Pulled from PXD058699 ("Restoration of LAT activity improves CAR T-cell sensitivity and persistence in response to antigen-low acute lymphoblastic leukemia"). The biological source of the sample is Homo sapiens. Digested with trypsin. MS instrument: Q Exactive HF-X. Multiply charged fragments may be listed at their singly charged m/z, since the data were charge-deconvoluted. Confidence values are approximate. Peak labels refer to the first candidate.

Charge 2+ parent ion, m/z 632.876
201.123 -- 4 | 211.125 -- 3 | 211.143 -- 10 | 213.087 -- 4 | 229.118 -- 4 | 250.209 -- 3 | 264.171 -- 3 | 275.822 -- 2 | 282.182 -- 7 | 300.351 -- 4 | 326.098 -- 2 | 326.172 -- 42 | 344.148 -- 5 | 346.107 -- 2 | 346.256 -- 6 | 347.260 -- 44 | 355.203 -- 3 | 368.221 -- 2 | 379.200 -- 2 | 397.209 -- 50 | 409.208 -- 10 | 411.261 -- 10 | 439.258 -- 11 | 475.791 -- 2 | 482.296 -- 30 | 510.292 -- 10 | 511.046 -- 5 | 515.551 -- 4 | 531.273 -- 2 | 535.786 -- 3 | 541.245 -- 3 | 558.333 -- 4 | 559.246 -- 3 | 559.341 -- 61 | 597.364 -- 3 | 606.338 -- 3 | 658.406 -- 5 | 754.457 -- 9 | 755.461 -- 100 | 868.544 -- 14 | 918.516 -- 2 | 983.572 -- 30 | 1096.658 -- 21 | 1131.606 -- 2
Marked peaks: [(201.123, "LD-28 internal"), (211.143, "PL internal"), (213.087, "PD internal"), (229.118, "LD internal"), (250.209, "y2"), (264.171, "b3-18"), (282.182, "b3"), (326.172, "PLD internal"), (347.260, "y3"), (379.200, "b4-18"), (397.209, "b4"), (409.208, "PVPD internal"), (439.258, "PLDI internal"), (482.296, "a5"), (510.292, "b5"), (559.341, "y5"), (597.364, "y11^2"), (658.406, "y6"), (755.461, "y7"), (868.544, "y8"), (983.572, "y9"), (1096.658, "y10")]
Candidate: APLDIPVPDPVK(+4) (very strong, 99%)
Modifications: a SILAC label on K12
Theoretical neutral mass: 1263.7376 Da
Matched intensity: 85%
Bonds covered: 9 of 11
Species: Homo sapiens